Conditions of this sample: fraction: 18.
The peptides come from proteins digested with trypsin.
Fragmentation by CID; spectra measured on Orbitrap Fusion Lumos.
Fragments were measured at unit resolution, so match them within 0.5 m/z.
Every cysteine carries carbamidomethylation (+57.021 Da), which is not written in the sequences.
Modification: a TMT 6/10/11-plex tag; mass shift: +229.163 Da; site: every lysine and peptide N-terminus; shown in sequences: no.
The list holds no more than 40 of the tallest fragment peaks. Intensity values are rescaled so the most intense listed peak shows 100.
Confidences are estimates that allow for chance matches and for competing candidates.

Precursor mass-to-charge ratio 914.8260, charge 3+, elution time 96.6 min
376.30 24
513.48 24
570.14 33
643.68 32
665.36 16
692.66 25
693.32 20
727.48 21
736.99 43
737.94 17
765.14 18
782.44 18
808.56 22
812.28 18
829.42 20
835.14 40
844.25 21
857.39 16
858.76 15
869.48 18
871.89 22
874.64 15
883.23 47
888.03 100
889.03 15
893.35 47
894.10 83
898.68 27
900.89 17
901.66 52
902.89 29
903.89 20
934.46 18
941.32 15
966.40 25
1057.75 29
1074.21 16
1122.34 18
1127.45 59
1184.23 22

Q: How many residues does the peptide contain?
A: 18 residues.

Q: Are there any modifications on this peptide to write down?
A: Yes. To report: oxidation on M15.

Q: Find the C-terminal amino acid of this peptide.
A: Lysine, written K.

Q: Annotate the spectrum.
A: [(376.30, "y1"), (513.48, "b5^2"), (570.14, "b6^2"), (643.68, "b7^2"), (665.36, "y3"), (727.48, "b9-H2O^2"), (765.14, "b10^2"), (808.56, "b11^2"), (812.28, "y4"), (829.42, "b3"), (835.14, "b12-H2O^2"), (844.25, "b12^2"), (898.68, "a4"), (901.66, "b13^2"), (941.32, "y5"), (966.40, "b14^2"), (1127.45, "y7"), (1184.23, "b17^2")]

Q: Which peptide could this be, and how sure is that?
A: LKEPVLFVSGSADEM(ox)CEK, probability 0.99